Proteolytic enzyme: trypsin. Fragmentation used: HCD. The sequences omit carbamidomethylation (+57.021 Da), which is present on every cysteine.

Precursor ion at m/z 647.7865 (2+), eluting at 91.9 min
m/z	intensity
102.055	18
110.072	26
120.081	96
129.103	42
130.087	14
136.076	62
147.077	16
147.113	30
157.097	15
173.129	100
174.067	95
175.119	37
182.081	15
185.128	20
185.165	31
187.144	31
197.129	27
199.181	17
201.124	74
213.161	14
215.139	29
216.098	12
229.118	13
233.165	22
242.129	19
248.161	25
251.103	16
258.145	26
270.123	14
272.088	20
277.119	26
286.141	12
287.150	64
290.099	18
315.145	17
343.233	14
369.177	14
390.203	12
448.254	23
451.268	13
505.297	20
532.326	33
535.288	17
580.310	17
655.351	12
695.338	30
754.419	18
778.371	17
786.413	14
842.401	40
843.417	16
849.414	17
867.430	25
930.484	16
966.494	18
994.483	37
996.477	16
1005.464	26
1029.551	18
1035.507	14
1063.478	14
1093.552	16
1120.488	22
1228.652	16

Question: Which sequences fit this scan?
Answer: SSDYFDELYR (confidence 0.99)

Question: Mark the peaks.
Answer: imm(E) = 102.055 | imm(F) = 120.081 | imm(Y) = 136.076 | a2 = 147.077 | y1 = 175.119 | b3-H2O = 272.088 | b3 = 290.099 | y3 = 451.268 | y4 = 580.310 | y5 = 695.338 | y6 = 842.401 | y7 = 1005.464 | y8 = 1120.488

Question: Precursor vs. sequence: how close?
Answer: The computed m/z is 647.7829; the error is therefore +5.5 ppm.